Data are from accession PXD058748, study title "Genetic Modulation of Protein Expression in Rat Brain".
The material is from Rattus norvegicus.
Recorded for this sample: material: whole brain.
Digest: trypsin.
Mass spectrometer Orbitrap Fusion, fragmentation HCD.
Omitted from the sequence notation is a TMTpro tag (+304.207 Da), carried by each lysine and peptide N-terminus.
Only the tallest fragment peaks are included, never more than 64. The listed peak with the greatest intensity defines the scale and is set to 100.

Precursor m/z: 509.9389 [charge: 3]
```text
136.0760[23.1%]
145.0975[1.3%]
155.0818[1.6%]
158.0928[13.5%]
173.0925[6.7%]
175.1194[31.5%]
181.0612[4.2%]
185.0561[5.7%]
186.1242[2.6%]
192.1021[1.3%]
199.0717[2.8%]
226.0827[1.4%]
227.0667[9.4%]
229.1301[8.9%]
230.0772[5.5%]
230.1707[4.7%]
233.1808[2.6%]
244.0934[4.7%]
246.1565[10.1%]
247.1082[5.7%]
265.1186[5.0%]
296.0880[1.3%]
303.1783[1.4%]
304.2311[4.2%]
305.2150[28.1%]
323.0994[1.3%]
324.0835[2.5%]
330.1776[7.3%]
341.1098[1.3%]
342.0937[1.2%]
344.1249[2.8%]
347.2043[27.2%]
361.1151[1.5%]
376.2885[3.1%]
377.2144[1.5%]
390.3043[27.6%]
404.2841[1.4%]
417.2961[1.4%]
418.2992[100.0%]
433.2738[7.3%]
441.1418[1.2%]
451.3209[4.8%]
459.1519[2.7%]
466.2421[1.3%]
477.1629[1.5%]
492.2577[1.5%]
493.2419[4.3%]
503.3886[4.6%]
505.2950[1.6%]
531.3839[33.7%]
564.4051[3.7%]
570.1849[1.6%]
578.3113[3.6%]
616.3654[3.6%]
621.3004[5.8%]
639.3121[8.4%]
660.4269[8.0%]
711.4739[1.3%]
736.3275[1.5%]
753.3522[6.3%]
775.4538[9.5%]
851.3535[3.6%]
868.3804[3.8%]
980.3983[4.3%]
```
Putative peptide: IIEDNEYTAR - 0.50; LIEDNEYTAR - 0.50
The sequence fits with Ile and with Leu.
Marked peaks under the best match: b(1) 418.2992 | b(2) 531.3839 | y(1) 175.1194 | tag ion 305.2150 | a(1) 390.3043 | y(3) 347.2043 | Y immonium 136.0760 | y(1)-NH3 158.0928 | y(2) 246.1565 | b(4) 775.4538 | y(2)-NH3 229.1301 | y(5) 639.3121 | b(3) 660.4269 | y(3)-NH3 330.1776 | int TA 173.0925 | y(6) 753.3522 | y(5)-H2O 621.3004 | int YT-H2O 247.1082 | int DN 230.0772 | int YT 265.1186 | int NE 244.0934 | a(2) 503.3886 | y(4)-NH3 493.2419 | y(8)-NH3 980.3983 | y(7) 868.3804 | y(7)-NH3 851.3535 | int TA-H2O 155.0818 | y(6)-NH3 736.3275 | y(4)-H2O 492.2577 | int NE-H2O 226.0827 | int TA-CO 145.0975